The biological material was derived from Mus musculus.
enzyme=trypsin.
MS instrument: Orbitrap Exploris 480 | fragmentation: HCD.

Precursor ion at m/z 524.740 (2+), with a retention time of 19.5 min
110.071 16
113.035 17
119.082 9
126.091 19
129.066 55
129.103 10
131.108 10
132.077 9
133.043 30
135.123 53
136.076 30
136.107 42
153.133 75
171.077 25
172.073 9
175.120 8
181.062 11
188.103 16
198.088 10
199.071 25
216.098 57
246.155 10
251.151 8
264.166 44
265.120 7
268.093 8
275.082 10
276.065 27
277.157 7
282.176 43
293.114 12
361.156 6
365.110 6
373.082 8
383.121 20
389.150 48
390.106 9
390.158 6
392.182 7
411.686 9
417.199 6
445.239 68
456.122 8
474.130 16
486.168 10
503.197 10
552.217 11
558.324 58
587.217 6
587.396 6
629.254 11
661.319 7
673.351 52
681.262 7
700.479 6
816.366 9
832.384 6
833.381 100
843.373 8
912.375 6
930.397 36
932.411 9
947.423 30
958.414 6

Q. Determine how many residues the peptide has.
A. Its length is 8 residues.

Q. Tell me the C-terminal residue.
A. Lysine (K)

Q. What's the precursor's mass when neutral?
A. From (m/z − 1.00728) × 2 we get 1047.465 Da.

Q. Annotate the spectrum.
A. y(1) = 153.133; y(2) = 282.176; y(3) = 445.239; y(4) = 558.324; y(5) = 673.351; y(6) = 833.381; y(6)++ = 417.199; y(7) = 947.423; b(2) = 216.098; y(1)-H2O = 135.123; y(1)-NH3 = 136.107; y(2)-H2O = 264.166; y(7)-NH3 = 930.397; b(2)-H2O = 198.088; b(2)-NH3 = 199.071; b(4)-NH3 = 474.130; b(5)-NH3 = 587.217; a(2) = 188.103; internal YE-CO = 265.120; internal NC[+57.0215] = 275.082; internal C[+57.0215]D = 276.065; internal LY = 277.157; internal YE = 293.114; internal C[+57.0215]DL = 389.150; internal NC[+57.0215]D = 390.106; internal DLY = 392.182; internal C[+57.0215]DLY = 552.217; Imm-C(cam) = 133.043; Imm-Y = 136.076

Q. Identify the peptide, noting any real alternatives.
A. TNC[+57.0215]DLYEK[+6.0201] (almost certain, 99%)